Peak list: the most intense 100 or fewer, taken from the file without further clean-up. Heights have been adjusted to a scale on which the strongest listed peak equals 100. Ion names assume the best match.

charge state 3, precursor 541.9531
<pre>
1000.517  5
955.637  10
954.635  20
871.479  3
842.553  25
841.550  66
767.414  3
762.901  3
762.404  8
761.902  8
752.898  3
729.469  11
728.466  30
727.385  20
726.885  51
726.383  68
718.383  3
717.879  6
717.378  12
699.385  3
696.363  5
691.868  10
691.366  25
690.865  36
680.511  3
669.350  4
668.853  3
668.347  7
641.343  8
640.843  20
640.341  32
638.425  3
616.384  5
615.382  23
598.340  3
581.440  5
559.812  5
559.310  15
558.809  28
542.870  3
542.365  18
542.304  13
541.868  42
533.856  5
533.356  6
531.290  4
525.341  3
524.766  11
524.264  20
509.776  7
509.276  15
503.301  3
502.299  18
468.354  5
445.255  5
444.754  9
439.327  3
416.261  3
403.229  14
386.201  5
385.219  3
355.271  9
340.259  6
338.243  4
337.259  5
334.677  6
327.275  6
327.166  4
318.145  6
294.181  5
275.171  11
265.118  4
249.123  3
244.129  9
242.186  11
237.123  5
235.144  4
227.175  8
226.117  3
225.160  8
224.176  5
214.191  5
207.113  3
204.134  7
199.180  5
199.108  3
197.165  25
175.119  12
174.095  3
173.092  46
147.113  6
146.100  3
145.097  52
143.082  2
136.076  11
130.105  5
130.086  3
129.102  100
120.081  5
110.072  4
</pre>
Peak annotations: 175.119 is y1, 444.754 is y8^2, 509.276 is y9^2, 558.809 is y10^2, 640.341 is y11^2, 690.865 is y12^2, 726.383 is y13^2, 761.902 is y14^2, 173.092 is b2, 244.129 is b3, 598.340 is y5-NH3, 699.385 is y6-NH3, 871.479 is y8-NH3, 1000.517 is y9-NH3, 717.378 is y13-H2O^2, 752.898 is y14-H2O^2, 226.117 is b3-H2O, 327.166 is b4-H2O, 145.097 is a2, 386.201 is internal TGNI, 136.076 is immonium Y, 146.100 is a2 13C, 174.095 is b2 13C, 445.255 is y8^2 13C, 509.776 is y9^2 13C, 559.310 is y10^2 13C, 559.812 is y10^2 13C2, 640.843 is y11^2 13C, 641.343 is y11^2 13C2, 691.366 is y12^2 13C, 691.868 is y12^2 13C2, 717.879 is y13-H2O^2 13C, 718.383 is y13-H2O^2 13C2, 726.885 is y13^2 13C, 727.385 is y13^2 13C2, 762.404 is y14^2 13C, 762.901 is y14^2 13C2
First choice: TAATYVETATGNIRR 99%
Modified residues: none | Formula: C68H114N22O24 | Calculated mass: 1622.8376 Da | Mass error: -0.1 ppm | Bond coverage: 8 of 14 | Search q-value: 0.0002 | Observed mass: 1622.837 Da
Probable co-eluting peptide: KIILLVQAGK [z=2] - 147.113 is y1, 204.134 is y2, 242.186 is b2, 275.171 is y3, 355.271 is b3, 403.229 is y4, 468.354 is b4, 502.299 is y5, 581.440 is b5, 615.382 is y6, 680.511 is b6, 728.466 is y7, 841.550 is y8, 954.635 is y9

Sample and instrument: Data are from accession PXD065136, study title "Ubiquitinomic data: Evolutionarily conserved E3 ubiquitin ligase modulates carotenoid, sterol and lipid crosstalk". The sample was prepared from Phaffia rhodozyma. The study asks how the E3 ubiquitin ligase PTR1 regulates carotenoid, sterol and lipid metabolism in the astaxanthin-producing yeast Xanthophyllomyces dendrorhous. Ubiquitinated peptides from wild-type strain CBS 6938 cells were compared with those from a PTR1-disrupted mutant. The enzyme used for digestion was trypsin. The peptide ions were fragmented by HCD; the mass spectrometer was Q Exactive HF-X.